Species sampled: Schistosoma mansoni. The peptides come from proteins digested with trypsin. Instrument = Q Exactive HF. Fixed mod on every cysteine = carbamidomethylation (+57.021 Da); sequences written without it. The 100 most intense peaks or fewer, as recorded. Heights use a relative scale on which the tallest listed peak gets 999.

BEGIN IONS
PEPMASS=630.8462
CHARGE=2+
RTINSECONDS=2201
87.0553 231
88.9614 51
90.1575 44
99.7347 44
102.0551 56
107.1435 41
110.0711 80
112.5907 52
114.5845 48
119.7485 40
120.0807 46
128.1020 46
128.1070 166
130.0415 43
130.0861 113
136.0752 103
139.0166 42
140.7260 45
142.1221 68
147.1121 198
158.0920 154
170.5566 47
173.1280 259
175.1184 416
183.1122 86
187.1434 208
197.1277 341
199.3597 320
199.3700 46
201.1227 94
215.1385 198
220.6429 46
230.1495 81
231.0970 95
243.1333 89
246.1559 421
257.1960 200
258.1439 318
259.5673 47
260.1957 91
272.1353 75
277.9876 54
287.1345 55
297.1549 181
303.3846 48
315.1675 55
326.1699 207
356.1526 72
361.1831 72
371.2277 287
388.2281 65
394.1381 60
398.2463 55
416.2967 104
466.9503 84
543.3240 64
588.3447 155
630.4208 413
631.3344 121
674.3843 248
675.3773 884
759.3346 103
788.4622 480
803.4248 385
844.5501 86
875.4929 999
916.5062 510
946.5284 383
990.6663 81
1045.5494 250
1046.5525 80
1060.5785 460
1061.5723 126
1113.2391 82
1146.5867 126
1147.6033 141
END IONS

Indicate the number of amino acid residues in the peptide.
Residue count: 12.

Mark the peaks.
175.1184 y1 +R
388.2281 y3 +VN
588.3447 y5 +TV
675.3773 y6 +S
788.4622 y7 +L
875.4929 y8 +S
946.5284 y9 +A
1060.5785 y10 +N
201.1227 b2 +VT
315.1675 b3 +N
158.0920 y1-NH3
272.1353 y2-NH3
183.1122 b2-H2O
297.1549 b3-H2O
173.1280 a2
287.1345 internal-TNA
87.0553 immonium N

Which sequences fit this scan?
1) VTNASLSTVVNR (prob. 0.99)

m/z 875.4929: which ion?
Ion: y8. m/z: 875.4929. Corresponds to the last 8 residues (SLSTVVNR), charge 1+.

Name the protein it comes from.
Putative ran-binding protein (A0A3Q0KI10), residues 486 to 497 (shared; other genes: 1).

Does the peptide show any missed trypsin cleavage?
None.